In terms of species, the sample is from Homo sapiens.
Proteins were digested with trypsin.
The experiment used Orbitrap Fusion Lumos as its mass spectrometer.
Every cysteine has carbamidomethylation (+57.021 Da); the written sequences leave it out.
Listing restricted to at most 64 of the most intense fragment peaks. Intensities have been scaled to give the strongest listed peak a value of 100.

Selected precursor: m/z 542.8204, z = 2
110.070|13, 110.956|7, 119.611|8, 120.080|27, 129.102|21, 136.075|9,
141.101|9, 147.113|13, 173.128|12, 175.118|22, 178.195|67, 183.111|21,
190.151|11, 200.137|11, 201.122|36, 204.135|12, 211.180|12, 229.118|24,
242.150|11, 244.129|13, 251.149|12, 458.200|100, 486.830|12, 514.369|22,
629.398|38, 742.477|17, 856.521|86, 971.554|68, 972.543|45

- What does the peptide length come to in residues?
  10 residues in total.

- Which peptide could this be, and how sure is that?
  LDGGLDLLLR (confidence 0.99)

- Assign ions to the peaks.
  y(1) = 175.118 | y(4) = 514.369 | y(5) = 629.398 | y(6) = 742.477 | y(8) = 856.521 | y(9) = 971.554 | b(2) = 229.118 | a(2) = 201.122